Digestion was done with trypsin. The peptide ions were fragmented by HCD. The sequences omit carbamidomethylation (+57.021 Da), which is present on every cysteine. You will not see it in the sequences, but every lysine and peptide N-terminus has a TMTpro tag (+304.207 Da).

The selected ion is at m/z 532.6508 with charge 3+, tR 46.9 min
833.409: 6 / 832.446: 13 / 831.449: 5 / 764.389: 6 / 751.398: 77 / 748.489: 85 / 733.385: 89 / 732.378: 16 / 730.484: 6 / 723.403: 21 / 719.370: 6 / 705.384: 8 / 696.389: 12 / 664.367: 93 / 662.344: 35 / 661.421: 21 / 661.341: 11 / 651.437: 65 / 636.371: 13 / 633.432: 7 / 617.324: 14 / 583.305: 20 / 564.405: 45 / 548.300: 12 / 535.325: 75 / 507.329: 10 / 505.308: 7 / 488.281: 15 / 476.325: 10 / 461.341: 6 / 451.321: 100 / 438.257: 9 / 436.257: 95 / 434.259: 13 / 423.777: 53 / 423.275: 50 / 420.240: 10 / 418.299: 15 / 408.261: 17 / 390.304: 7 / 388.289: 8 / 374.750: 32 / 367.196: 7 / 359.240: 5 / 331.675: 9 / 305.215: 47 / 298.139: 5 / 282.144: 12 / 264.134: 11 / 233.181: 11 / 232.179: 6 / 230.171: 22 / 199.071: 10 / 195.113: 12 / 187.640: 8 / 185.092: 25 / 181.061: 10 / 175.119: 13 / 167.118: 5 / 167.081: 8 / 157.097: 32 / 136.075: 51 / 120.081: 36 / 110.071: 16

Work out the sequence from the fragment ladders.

The uncharged mass of the precursor at m/z 532.6508 (3+) is 1594.931 Da.

y series from the C-terminal end, starting value H2O + H+ (19.018):
y1 451.321: +432.303 = K(+304.21)
y2 564.405: +113.084 = L/I
y3 651.437: +87.032 = S
y4 748.489: +97.052 = P
From the last y ion to the whole peptide (MH+): 847.45 = unidentified residues

b ladder, starting at 1.007 for a proton, read from the N-terminus:
b1 436.257: +435.250 = M with the terminal +304.21
b2 535.325: +99.068 = V
b3 664.367: +129.042 = E
b4 751.398: +87.031 = S

Joining the ladders at b 751.398 and y 748.489: 97.06 = P

MVESPPSLK matches; calculated mass 1594.925 Da. The masses do not tell L from I, so that choice is not read from the ladders.

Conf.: high
Fragment matches:
y1: 451.321
b1: 436.257
b3: 664.367
b4-H2O: 733.385
y4: 748.489
b4: 751.398
b2: 535.325
y3: 651.437
y5²⁺ 13C: 423.777
y5²⁺: 423.275
tag ion: 305.215
y2: 564.405
y4²⁺: 374.750
internal SP-CO: 157.097
internal SP: 185.092
a4: 723.403
a1: 408.261
a3: 636.371
internal PP: 195.113
internal SPP: 282.144
internal SPP-H2O: 264.134
a2: 507.329
internal SP-H2O: 167.081
y3-H2O: 633.432
y4-H2O: 730.484
internal PP-CO: 167.118